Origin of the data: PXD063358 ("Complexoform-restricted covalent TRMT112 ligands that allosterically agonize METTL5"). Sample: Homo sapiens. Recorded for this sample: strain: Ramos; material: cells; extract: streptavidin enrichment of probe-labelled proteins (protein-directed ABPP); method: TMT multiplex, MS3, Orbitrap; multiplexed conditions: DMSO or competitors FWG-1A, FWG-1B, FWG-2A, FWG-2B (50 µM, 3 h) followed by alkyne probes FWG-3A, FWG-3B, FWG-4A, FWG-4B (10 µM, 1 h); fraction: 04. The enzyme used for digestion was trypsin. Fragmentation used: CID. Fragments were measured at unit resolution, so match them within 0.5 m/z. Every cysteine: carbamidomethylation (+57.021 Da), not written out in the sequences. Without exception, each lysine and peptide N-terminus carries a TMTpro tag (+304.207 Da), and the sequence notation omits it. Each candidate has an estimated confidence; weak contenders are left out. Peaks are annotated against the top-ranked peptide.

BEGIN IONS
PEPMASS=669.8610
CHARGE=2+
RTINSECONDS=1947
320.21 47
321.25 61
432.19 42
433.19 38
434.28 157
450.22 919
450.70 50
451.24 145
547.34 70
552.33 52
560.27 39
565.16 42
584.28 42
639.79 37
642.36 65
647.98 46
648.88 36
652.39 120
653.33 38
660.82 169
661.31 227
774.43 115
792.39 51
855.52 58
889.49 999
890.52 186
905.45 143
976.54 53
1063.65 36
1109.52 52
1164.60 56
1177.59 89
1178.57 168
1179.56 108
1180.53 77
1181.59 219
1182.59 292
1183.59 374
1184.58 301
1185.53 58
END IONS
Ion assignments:
432.19 y4-H2O
434.28 b1
450.22 y4
547.34 b2
565.16 y5
660.82 p-H2O 2+
774.43 b4
792.39 y7
889.49 b5
890.52 b5 iso1
905.45 y8
976.54 b6
1063.65 b7
1164.60 b8
Top candidate: EINIDSSTR
Confidence in the match: very strong, 99%
Chemical formula: C49[13C]7H96N14[15N]2O21; Intensity explained: 52%; Bonds covered: 7 of 8